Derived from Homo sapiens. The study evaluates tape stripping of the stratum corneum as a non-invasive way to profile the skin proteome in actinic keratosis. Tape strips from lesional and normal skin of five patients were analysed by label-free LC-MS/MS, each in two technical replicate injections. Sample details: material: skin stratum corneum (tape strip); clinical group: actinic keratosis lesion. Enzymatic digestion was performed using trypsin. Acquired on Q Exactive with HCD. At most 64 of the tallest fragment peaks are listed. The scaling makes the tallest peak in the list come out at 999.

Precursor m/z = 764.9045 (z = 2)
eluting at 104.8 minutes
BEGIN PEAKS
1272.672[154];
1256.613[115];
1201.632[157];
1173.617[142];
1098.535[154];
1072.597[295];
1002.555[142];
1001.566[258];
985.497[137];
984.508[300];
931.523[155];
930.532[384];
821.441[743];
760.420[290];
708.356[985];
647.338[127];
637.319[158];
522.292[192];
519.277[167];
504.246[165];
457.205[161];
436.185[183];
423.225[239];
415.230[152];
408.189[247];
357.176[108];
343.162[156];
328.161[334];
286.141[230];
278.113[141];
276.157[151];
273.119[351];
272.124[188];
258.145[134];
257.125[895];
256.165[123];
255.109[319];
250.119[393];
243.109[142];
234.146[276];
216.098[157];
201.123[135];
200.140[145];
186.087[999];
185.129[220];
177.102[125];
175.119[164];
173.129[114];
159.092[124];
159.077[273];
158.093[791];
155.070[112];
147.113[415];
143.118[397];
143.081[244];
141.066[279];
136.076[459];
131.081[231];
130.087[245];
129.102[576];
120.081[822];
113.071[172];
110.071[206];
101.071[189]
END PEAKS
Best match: [Carbamidomethyl]-GAAAEAAGILQDAVSK, leaning, 75%; alternatively something unlisted, doubtful, 25%
Measured neutral mass: 1527.794 Da
Peak labels:
m/z 186.087: b2+
m/z 257.125: b3+
m/z 158.093: a2+
m/z 129.102: y1-H2O+
m/z 147.113: y1+
m/z 930.532: y9+
m/z 328.161: b4+
m/z 1072.597: y11+
m/z 760.420: y7+
m/z 234.146: y2+
m/z 1001.566: y10+
m/z 130.087: y1-NH3+
m/z 286.141: DAV internal
m/z 101.071: imm Q
m/z 272.124: AAE internal
m/z 519.277: y5+
m/z 457.205: b5+
m/z 1201.632: y12+
m/z 343.162: AAAE internal
m/z 1272.672: y13+
m/z 258.145: AVS internal
m/z 647.338: y6+
m/z 357.176: LQD internal